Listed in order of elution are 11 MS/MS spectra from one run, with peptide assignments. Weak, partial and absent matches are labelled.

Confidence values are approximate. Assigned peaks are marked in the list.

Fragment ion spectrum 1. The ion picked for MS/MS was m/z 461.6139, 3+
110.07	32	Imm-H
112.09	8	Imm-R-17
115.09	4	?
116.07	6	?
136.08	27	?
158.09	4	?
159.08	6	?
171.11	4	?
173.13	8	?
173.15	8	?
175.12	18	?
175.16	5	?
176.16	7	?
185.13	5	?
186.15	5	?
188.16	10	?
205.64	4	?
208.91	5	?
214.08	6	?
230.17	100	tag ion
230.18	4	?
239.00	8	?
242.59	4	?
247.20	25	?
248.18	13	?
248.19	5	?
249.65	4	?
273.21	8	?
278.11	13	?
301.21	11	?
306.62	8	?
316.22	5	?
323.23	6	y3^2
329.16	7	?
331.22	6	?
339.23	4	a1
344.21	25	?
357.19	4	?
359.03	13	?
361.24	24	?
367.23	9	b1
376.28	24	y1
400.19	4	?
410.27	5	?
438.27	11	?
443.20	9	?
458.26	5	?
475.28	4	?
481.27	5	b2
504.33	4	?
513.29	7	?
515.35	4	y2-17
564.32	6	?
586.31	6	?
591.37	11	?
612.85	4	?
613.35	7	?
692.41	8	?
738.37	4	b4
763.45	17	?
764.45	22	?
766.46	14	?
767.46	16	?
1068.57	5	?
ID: [+229.1629]-HNQELRK[+229.1629]
Conf.: 0.90
Next best: none
Molecular formula: C54[13C]8H105N17[15N]2O16
Precursor error: +0.2 ppm

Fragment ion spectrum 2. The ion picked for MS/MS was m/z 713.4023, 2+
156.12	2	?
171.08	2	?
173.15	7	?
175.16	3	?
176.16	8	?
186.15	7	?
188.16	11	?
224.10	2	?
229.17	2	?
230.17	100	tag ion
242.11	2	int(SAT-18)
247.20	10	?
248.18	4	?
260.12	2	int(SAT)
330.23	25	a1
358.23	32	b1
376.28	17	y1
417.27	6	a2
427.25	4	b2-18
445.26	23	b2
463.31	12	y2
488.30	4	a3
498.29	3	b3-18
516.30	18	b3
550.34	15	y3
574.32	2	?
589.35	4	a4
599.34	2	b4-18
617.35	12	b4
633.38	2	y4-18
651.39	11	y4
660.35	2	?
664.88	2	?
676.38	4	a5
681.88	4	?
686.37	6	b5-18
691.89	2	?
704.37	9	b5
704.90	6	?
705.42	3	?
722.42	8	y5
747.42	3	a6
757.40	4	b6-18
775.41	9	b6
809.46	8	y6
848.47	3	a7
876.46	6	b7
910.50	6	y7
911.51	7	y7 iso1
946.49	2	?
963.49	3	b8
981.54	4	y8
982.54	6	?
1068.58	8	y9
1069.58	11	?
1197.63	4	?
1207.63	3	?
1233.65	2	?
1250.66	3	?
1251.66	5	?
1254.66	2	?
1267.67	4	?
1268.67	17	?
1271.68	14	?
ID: [+229.1629]-QSATSATSSK[+229.1629]
Conf.: 0.99
Next best: none
Molecular formula: C53[13C]8H106N14[15N]2O22
Precursor error: +1.7 ppm

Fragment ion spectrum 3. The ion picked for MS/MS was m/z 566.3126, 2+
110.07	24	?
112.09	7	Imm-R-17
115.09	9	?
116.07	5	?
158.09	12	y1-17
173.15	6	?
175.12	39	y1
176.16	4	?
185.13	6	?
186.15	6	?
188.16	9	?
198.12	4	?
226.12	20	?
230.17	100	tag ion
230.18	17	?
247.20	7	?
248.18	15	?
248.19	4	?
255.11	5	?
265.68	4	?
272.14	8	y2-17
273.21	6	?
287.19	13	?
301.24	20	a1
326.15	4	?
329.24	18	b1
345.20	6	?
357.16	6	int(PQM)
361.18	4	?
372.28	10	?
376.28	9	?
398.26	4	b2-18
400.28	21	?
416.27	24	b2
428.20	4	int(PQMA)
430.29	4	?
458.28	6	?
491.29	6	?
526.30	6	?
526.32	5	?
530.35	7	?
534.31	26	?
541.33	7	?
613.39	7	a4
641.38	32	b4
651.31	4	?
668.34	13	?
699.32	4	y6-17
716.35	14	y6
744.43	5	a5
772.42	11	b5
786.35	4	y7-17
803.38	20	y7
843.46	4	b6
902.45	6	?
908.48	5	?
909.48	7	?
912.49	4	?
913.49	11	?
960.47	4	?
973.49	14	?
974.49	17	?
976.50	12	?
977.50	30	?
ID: [+229.1629]-VSPQMANR
Conf.: 0.99
Next best: none
Molecular formula: C44[13C]4H83N14[15N]O14S
Precursor error: +3.3 ppm

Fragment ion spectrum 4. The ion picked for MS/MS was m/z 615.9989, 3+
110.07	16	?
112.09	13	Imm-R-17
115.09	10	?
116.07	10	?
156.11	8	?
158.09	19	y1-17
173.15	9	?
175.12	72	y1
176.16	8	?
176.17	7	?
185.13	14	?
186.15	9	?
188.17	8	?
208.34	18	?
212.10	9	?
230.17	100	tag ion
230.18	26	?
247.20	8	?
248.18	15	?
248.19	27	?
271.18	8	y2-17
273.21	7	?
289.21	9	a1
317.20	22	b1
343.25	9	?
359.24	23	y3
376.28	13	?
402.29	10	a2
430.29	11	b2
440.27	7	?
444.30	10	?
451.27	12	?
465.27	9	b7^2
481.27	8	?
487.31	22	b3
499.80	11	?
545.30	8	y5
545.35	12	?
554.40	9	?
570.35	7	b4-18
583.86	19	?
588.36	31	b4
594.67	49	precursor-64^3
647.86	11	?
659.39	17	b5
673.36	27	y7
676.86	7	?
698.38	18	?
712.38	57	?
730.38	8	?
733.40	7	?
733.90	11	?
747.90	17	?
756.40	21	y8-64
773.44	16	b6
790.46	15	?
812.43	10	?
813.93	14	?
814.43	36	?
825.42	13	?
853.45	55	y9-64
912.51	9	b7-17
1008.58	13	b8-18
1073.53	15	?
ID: [+229.1629]-SIGTANRPM[+15.9949]GAGEALR
Conf.: 0.99
Next best: none
Molecular formula: C73[13C]4H133N24[15N]O25S
Precursor error: +1.0 ppm

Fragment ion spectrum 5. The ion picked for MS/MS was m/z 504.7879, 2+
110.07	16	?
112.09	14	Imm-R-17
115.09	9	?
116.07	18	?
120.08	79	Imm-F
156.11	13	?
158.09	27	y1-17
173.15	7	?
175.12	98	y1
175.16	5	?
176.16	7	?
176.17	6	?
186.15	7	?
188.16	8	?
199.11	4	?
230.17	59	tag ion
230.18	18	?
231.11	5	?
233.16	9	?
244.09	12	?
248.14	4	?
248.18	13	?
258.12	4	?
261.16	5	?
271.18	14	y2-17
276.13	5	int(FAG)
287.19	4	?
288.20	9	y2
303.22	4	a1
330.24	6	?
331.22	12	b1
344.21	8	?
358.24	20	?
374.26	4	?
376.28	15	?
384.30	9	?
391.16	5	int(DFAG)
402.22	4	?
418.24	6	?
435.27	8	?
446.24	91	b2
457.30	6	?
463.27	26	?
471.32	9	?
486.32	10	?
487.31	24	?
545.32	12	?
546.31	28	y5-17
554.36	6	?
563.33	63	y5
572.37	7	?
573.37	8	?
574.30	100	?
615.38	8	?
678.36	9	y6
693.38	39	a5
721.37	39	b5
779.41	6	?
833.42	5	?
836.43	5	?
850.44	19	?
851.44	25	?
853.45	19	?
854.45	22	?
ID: [+229.1629]-TDFAGLR
Conf.: 0.75
Next best: anything else 0.25

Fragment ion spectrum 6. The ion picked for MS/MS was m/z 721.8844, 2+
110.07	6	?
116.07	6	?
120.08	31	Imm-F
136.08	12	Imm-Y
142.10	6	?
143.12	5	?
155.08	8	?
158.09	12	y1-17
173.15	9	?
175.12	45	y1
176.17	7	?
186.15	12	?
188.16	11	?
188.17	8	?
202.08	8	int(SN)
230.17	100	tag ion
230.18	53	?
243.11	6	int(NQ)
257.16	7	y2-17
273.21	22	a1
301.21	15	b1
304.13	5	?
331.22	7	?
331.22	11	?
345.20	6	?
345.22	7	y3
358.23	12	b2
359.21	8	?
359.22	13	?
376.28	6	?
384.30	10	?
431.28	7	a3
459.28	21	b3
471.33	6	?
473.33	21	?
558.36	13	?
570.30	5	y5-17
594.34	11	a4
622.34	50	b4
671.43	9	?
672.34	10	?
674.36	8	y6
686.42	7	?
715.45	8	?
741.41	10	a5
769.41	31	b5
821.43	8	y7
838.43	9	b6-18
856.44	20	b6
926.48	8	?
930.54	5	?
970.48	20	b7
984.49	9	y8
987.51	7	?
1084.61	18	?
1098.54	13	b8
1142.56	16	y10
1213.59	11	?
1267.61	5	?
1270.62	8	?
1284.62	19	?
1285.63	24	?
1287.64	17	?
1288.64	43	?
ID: [+229.1629]-AGTYFSNQAVR
Conf.: 0.99
Next best: none
Molecular formula: C61[13C]4H100N17[15N]O19
Precursor error: +1.8 ppm

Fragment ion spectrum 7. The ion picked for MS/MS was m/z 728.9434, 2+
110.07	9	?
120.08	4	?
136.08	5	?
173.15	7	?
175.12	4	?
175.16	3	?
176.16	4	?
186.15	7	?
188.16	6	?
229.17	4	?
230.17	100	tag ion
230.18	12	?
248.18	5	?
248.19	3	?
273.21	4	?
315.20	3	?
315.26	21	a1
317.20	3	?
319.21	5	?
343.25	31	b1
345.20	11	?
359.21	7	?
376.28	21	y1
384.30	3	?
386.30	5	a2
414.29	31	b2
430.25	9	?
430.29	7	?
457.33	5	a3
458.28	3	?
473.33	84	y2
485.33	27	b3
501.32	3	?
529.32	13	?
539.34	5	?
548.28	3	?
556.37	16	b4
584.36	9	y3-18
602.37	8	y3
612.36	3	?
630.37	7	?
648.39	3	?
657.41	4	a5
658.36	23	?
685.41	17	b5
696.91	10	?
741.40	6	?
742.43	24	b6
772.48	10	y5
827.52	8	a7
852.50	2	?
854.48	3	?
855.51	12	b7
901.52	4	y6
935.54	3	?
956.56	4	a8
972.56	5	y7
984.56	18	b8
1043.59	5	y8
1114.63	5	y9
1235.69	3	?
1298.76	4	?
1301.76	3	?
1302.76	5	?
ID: [+229.1629]-LAAAEGLEPK[+229.1629]
Conf.: 0.99
Next best: none
Molecular formula: C60[13C]8H115N13[15N]2O19
Precursor error: +1.4 ppm

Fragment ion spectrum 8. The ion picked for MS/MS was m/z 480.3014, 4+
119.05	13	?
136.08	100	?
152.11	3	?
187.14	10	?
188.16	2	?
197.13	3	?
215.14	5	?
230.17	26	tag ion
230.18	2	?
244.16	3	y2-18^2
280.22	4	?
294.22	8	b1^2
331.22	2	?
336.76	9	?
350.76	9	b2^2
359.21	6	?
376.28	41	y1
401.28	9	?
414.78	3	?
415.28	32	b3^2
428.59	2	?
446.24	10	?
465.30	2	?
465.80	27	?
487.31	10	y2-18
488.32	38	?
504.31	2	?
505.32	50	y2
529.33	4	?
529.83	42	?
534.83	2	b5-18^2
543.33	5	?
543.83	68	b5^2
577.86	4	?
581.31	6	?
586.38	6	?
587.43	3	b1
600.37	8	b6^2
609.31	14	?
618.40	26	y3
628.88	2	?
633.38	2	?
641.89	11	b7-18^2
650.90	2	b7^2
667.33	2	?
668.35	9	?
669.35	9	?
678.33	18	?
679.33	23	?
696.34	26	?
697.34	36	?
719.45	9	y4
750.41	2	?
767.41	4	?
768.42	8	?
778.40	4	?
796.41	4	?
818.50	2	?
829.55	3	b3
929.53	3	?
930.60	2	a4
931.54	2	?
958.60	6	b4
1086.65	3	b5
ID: [+229.1629]-K[+229.1629]IEEQLTLEK[+229.1629]
Conf.: 0.99
Next best: none
Molecular formula: C78[13C]12H155N16[15N]3O25
Precursor error: +0.5 ppm

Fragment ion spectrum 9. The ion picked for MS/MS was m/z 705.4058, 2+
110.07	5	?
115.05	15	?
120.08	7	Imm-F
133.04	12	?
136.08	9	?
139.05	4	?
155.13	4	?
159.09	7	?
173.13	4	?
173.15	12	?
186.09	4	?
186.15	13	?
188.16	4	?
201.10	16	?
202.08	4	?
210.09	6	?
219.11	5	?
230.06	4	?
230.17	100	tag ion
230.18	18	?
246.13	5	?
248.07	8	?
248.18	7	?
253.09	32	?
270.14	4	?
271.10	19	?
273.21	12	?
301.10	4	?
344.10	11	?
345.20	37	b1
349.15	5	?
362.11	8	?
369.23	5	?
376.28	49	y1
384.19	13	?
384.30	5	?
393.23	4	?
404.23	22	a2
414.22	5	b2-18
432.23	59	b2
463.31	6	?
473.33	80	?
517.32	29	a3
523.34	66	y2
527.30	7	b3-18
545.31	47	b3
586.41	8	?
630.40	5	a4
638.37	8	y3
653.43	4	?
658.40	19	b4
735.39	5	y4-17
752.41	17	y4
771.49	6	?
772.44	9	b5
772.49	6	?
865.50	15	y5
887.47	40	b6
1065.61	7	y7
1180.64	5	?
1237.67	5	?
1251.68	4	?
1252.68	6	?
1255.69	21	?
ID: [+229.1629]-DSIINDFK[+229.1629]
Conf.: 0.99
Next best: none
Molecular formula: C58[13C]8H106N12[15N]2O19
Precursor error: +0.2 ppm

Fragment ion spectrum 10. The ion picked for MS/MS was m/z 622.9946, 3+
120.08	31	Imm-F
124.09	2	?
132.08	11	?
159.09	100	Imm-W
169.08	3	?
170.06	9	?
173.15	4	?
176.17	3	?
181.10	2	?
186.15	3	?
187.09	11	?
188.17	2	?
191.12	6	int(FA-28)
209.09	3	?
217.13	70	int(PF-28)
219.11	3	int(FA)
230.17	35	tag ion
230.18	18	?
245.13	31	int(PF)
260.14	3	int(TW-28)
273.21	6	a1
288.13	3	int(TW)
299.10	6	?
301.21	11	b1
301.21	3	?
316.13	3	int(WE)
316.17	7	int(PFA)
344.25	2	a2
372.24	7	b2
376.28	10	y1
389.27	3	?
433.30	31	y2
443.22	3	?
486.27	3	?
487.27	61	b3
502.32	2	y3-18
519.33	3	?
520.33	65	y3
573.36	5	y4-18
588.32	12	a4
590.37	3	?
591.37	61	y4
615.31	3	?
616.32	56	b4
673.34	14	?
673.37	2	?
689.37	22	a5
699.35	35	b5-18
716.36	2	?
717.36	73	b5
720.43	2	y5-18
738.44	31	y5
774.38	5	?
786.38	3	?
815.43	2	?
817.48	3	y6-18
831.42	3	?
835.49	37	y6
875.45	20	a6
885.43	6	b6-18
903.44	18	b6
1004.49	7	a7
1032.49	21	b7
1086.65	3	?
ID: [+229.1629]-AADETWEPFASGK[+229.1629]
Conf.: 0.99
Next best: none
Molecular formula: C79[13C]8H129N17[15N]2O26
Precursor error: +2.9 ppm

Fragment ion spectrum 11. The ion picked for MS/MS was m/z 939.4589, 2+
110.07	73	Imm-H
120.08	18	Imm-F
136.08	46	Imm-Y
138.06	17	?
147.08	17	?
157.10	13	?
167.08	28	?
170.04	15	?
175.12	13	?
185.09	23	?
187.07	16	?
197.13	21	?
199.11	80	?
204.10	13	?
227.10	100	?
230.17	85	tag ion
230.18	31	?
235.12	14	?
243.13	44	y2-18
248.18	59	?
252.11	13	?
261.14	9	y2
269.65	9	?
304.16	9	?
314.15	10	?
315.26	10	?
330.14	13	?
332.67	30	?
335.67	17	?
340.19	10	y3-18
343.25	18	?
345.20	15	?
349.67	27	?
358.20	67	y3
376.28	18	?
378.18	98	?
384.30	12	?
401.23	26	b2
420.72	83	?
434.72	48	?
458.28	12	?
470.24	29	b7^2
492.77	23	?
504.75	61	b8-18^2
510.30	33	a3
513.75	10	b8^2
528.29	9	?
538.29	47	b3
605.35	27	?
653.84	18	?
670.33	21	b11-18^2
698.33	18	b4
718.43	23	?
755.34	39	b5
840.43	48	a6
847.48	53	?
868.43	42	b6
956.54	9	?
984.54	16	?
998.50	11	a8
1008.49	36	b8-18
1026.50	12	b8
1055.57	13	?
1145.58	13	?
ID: [+229.1629]-GNHC[+57.0215]GIASFPSYPEI
Conf.: 0.99
Next best: none
Molecular formula: C81[13C]4H125N20[15N]O25S
Precursor error: +2.8 ppm

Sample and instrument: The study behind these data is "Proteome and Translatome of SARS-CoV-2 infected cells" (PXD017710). Organism(s): Homo sapiens. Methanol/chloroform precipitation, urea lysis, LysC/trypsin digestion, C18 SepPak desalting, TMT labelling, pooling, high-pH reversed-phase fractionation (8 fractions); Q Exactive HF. The sample: run type: fraction series; material: cells; fraction: 4. The protein sample was treated with trypsin for digestion. Recorded with HCD fragmentation (instrument: Q Exactive HF).